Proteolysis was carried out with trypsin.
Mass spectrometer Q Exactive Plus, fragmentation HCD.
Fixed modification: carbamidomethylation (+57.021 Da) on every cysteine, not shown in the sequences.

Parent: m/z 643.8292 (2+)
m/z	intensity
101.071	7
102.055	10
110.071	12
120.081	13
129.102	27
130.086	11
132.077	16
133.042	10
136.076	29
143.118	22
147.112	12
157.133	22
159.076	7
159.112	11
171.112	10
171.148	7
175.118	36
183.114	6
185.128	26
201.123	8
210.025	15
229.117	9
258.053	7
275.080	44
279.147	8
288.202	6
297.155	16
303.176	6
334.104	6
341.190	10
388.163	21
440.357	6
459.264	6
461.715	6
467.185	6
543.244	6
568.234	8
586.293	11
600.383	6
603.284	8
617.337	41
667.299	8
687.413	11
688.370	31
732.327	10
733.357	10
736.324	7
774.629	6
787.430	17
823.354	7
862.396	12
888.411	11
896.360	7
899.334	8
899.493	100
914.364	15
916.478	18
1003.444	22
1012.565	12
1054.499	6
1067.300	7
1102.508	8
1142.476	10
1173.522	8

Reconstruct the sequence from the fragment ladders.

In neutral form, the 2+ precursor at m/z 643.8292 has a mass of 1285.644 Da.

Starting from water plus a proton (19.018), the y series reads from the C-terminus:
y1 175.118: +156.100 = R
y2 303.176: +128.058 = Q
y? 600.383: +297.207 = a gap, left open
y? 687.413: +87.030 = S
y? 899.493: +212.080 = a gap that could be D + P
Last y -> MH+ (whole peptide): 387.16 = a gap, left open

The b ions, taken from the N-terminus, build up from a proton (1.007):
b2 275.080: +274.073 = a gap that could be C(+57.02) + N
b3 388.163: +113.083 = L/I

These steps get as far as (274.073 Da)L(212.080 Da)S(297.207 Da)QR, leaving the gaps open. Any L could be I.

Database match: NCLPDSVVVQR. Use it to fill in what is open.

274.073 Da is NC[+57.0215], whose residues add up to 274.074.
212.080 Da is PD, whose residues add up to 212.080.
297.207 Da is VVV, whose residues add up to 297.205.
Whole peptide: calculated 1285.645 Da, measured 1285.644.

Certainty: 0.99
Identified fragments: {"imm(Q)": 101.071, "imm(C(cam))": 133.042, "y1": 175.118, "b2-NH3": 258.053, "b2": 275.080, "y2": 303.176, "b3": 388.163, "y5": 600.383, "y6": 687.413, "y8": 899.493}